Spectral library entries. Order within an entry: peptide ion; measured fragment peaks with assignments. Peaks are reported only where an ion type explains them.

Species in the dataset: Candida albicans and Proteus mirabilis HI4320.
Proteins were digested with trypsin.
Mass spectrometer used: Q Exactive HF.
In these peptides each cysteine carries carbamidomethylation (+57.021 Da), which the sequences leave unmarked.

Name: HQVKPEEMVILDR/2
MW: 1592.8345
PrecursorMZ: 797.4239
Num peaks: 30
158.093 5 y1-NH3
175.119 52 y1
200.140 17 internal QV-CO
227.103 4 internal PE
228.135 11 internal QV
228.171 4 internal VK
238.130 4 a2
248.115 18 b2-H2O
249.098 53 b2-NH3
266.125 100 b2
273.122 4 y2-NH3
290.147 6 y2
347.182 55 b3-H2O
356.147 8 internal PEE
365.193 30 b3
386.204 3 y3-NH3
403.232 5 y3
487.186 7 internal PEEM
493.287 7 b4
516.314 3 y4
586.256 10 internal PEEMV
699.335 5 internal PEEMVI
746.423 10 y6
875.470 14 y7
1004.511 5 y8
1005.511 5 y8 isotope
1101.561 86 y9
1229.659 28 y10
1311.691 3 y11-NH3
1328.724 34 y11
Confidence: 99%

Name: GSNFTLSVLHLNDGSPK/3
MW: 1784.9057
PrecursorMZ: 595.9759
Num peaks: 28
120.081 100 F immonium
127.050 19 b2-H2O
129.102 43 y1-H2O
145.061 23 b2
147.112 24 y1
159.113 25 internal SV-CO
169.098 15 internal SV-H2O
187.108 19 internal SV
187.144 65 internal TL-CO
215.139 31 internal TL
221.128 15 internal FT-CO
223.156 11 internal LH-CO
226.154 30 y2-H2O
231.113 12 internal FT-H2O
241.094 12 b3-H2O
244.166 100 y2
249.121 17 internal FT
251.150 38 internal LH
259.102 14 b3
284.160 30 internal TLS-H2O
302.169 16 internal TLS
370.207 23 y4-H2O
388.217 28 y4
480.220 24 internal HLND
617.287 30 y6
730.364 50 y7
867.427 62 y8
980.512 25 y9
Confidence: 99%